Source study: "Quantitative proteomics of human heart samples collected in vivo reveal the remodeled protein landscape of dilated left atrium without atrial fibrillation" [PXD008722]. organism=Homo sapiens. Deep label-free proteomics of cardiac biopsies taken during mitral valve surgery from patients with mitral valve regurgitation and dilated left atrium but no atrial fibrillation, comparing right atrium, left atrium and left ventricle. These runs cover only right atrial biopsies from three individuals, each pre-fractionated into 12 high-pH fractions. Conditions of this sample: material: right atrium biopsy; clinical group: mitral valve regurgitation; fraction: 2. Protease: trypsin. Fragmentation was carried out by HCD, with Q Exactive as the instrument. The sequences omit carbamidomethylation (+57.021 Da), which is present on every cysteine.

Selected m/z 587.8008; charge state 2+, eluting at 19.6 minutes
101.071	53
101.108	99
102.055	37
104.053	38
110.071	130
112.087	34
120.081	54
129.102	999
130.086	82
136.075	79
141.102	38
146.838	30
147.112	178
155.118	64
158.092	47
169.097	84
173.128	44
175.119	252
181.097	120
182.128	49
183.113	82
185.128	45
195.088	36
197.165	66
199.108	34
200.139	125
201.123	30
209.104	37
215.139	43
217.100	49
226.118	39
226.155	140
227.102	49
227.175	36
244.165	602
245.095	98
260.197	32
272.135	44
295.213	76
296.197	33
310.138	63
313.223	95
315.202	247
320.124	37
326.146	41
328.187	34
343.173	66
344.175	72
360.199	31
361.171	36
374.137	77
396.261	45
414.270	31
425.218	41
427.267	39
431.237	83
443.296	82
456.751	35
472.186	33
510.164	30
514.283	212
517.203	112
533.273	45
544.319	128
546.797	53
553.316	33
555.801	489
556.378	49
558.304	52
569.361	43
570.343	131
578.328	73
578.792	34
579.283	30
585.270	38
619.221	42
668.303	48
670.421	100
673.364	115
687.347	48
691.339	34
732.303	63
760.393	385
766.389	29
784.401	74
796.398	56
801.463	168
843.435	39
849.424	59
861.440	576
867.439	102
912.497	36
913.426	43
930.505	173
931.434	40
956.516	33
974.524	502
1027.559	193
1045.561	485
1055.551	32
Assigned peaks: 147.11 -> y1 +K; 244.17 -> y2 +P; 315.20 -> y3 +A; 443.30 -> y4 +K; 556.38 -> y5 +I; 670.42 -> y6 +N; 801.46 -> y7 +M; 930.51 -> y8 +E; 1027.56 -> y9 +P; 514.28 -> y9^2; 245.10 -> b2 +M[Oxidation]P; 374.14 -> b3 +E; 619.22 -> b5 +MN; 732.30 -> b6 +I; 931.43 -> b8 +KA; 129.10 -> y1-H2O; 130.09 -> y1-NH3; 226.16 -> y2-H2O; 912.50 -> y8-H2O; 456.75 -> y8-H2O^2; 181.10 -> b2-CH4SO; 310.14 -> b3-CH4SO; 668.30 -> b6-CH4SO; 796.40 -> b7-CH4SO; 867.44 -> b8-CH4SO; 913.43 -> b8-H2O; 217.10 -> a2; 555.80 -> precursor-CH4SO^2; 578.79 -> precursor-H2O^2; 579.28 -> precursor-NH3^2; 313.22 -> IKA internal; 427.27 -> NIKA internal; 472.19 -> PEMN internal; 585.27 -> PEMNI internal; 101.11 -> imm. K; 102.06 -> imm. E; 104.05 -> imm. M
Ranked matches:
- M[Oxidation]PEMNIKAPK | near certain, 99%
PTMs: oxidation on M1
Elemental formula: C50H87N13O15S2
Monoisotopic mass: 1173.5886 Da
Share of listed intensity explained: 48%
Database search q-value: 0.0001
Source protein: Neuroblast differentiation-associated protein AHNAK (AHNAK, Q09666)
Neutral mass: 1173.587 Da